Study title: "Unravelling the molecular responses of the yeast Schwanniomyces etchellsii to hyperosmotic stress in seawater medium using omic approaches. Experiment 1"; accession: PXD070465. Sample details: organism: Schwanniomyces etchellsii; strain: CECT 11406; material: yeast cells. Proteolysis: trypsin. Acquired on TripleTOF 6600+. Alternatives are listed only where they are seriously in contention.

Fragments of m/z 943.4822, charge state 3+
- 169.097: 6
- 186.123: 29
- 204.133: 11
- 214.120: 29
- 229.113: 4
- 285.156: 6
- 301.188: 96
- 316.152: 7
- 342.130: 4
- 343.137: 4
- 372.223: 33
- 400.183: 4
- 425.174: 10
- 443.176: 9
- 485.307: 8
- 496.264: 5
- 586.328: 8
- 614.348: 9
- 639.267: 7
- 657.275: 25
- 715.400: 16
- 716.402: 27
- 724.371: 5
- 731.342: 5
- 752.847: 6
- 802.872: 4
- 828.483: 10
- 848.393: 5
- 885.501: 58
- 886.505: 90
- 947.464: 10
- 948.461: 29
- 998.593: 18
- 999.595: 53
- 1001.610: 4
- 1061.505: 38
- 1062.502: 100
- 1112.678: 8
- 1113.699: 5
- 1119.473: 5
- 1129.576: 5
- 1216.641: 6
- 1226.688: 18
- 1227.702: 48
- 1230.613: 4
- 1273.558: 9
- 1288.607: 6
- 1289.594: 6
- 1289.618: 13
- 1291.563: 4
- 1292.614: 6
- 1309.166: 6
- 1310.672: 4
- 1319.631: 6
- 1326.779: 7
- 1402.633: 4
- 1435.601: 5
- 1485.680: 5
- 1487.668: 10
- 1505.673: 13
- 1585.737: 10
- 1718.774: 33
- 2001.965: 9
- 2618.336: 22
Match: NVADYDRINPEDTVDILGLTELAPGK
Match confidence: high
Modified residues: none
Molecular formula: C123H198N32O44
Precursor error: +0.3 ppm
Explained intensity: 43%
Cleavages seen: 16 of 25
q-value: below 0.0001
Residues the ladder does not order: N1-V2, Y5-I8, P10-D12, T13-V14, D15-I16, G25-K26
Marked peaks:
ion	m/z
y2	204.133
y3	301.188
y4	372.223
y5	485.307
y6	614.348
y7	715.400
y8	828.483
y9	885.501
y10	998.593
y12	1226.688
b2	214.120
b3	285.156
b4	400.183
b8	947.464
b9	1061.505
b12	1402.633
b13-H2O	1485.680
b14-NH3	1585.737
a2	186.123
internal-DTV	316.152
internal-PED	342.130
internal-PEDT	443.176
internal-PEDTVD	657.275